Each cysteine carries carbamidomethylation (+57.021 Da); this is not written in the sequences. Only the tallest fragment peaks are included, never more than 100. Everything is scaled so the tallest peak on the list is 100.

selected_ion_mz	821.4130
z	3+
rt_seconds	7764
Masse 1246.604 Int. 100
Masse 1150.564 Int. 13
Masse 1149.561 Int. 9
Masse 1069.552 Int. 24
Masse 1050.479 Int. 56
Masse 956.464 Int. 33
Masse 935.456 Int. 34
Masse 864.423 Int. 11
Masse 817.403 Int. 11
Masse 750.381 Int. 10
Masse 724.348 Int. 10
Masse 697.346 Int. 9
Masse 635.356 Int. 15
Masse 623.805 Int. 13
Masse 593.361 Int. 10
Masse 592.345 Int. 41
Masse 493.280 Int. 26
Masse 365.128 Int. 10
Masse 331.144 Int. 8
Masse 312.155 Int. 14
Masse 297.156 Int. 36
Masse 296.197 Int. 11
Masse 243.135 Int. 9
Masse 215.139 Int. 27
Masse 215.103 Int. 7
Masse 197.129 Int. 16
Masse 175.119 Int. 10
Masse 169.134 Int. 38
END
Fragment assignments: 175.12: y1 +R, 635.36: y5, 750.38: y6 +D, 864.42: y7 +N, 935.46: y8 +A, 1050.48: y9 +D, 1149.56: y10 +V, 1246.60: y11 +P, 623.81: y11++, 697.35: y12++ +F, 297.16: b3 +PAQ, 493.28: b5 +PV, 592.35: b6 +V, 956.46: b9 +FCG, 1069.55: b10 +L, 169.13: internal PV-CO, 197.13: internal PV, 215.10: internal VD, 296.20: internal PVV, 312.16: internal PVD, 331.14: internal CGL, 365.13: internal FCG, 1150.56: y10 isotope
What it could be:
- PAQPVVFCGLFPVDANDFEALR - almost certain
Calculated monoisotopic mass: 2461.2100 Da; Error: +2.9 ppm; Intensity explained: 89%; Bonds covered: 13 of 21; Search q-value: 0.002; Protein's organism: Paracoccus denitrificans; Precursor neutral mass: 2461.217 Da; Residues whose order the peaks leave open: P1-Q3, P4-V5, F7-G9, F18-L21

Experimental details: Biological source: Paracoccus denitrificans PD1222. Recorded for this sample: strain: PD1222; material: cells; time: mid-exponential phase; extract: SDS lysate, tryptic peptides (SP3). Protease: trypsin. The instrument in this experiment was Q Exactive.